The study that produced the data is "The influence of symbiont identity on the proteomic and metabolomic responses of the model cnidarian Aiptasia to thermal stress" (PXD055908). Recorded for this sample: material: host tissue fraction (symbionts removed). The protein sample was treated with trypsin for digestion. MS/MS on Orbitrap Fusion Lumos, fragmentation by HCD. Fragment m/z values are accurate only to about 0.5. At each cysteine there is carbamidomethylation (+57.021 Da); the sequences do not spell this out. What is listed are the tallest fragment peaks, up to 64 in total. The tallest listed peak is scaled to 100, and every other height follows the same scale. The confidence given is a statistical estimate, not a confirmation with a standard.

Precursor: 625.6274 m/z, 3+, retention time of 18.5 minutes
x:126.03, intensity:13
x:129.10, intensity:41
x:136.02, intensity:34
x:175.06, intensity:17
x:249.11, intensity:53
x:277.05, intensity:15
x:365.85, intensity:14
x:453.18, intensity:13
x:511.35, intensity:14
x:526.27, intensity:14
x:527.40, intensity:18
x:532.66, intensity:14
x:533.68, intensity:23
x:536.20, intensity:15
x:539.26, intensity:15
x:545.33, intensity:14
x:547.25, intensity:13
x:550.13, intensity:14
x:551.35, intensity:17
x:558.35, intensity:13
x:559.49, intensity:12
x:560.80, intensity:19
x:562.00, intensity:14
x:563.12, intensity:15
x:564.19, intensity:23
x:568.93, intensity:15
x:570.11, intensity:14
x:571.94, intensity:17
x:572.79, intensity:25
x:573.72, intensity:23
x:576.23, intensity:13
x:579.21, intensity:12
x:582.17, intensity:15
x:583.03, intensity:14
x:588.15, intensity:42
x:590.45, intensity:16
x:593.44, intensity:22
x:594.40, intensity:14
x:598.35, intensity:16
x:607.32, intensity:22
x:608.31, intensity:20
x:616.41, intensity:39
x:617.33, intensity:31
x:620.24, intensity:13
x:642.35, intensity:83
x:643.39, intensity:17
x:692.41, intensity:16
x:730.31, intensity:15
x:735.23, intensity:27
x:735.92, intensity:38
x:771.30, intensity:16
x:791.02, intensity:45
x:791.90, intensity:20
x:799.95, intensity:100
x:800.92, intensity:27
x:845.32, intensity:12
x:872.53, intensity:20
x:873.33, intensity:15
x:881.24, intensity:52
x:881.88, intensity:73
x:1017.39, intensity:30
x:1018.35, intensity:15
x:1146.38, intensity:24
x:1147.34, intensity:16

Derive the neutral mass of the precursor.
Mass (neutral) 1873.860 Da, computed as (m/z − 1.00728) × 3.

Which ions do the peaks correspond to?
175.06	y1
545.33	y4
730.31	y6
845.32	y7
1017.39	y9
1146.38	y10
642.35	y11++
735.23	y13++
799.95	y14++
533.68	y14+++
881.88	y15++
588.15	y15+++
277.05	b2
527.40	y4-H2O
791.02	y14-H2O++
249.11	a2
136.02	immonium Y
1018.35	y9 M+1
1147.34	y10 M+1

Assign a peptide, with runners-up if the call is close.
1. IYESVHEGDDANQNKR: 99%

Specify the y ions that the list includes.
y1, y4, y6, y7, y9, y10, y11, y13, y14 and y15.

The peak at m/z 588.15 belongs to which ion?
The ion y15+++ accounts for m/z 588.15: the last 15 residues (YESVHEGDDANQNKR), charge 3+.